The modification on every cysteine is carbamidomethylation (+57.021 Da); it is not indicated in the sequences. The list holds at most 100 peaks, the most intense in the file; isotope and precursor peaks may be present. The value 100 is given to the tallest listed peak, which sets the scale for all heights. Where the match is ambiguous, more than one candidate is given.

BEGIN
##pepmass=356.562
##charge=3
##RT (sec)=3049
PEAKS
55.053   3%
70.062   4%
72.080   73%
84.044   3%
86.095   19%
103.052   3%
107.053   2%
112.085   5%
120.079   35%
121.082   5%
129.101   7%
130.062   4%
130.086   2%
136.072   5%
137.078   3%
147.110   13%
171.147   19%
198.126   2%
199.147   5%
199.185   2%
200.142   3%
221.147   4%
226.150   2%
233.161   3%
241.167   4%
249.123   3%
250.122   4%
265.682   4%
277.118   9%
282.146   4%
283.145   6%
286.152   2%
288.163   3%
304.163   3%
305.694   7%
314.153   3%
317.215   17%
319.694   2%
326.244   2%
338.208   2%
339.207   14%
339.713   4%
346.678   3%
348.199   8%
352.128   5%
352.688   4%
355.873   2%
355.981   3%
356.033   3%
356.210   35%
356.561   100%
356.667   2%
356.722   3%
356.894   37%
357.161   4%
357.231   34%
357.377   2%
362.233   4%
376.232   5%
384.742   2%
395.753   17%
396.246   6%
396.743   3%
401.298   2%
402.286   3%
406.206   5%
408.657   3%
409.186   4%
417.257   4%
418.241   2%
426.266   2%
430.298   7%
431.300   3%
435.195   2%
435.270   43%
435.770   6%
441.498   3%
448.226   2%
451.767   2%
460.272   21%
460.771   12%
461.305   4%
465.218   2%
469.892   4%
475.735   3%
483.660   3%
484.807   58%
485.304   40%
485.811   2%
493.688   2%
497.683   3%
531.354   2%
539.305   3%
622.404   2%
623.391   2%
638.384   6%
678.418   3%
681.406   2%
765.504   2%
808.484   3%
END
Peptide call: VVRPWLGLK
Probability: 99%
PTMs: none
Molecular formula: C52H86N14O10
Calculated mass: 1066.6651 Da
Bonds covered: 6 of 8
Order taken from the database: R3-W5
Fragment assignments:
* 72.080 = imm V
* 86.095 = imm L/I
* 129.101 = y1-18
* 130.086 = y1-17
* 147.110 = y1
* 171.147 = a2
* 199.147 = b2
* 317.215 = y3
* 319.694 = b5^2
* 356.561 = precursor^3
* 356.894 = precursor^3 iso1
* 357.231 = precursor^3 iso2
* 376.232 = b6^2
* 430.298 = y4
* 431.300 = y4 iso1
* 435.270 = y7^2
* 435.770 = y7^2 iso1
* 484.807 = y8^2
* 485.304 = y8^2 iso1
* 539.305 = internal VRPW
* 638.384 = b5
* 808.484 = b7

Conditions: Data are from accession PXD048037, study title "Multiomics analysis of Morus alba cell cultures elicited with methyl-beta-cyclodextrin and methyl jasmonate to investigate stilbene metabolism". The sample was obtained from Morus alba. Sample details: material: suspension culture cells; extract: total protein, phenol extraction, tryptic digest. Peptides were produced with trypsin as the protease. Acquired on 6550 iFunnel Q-TOF LC/MS with CID.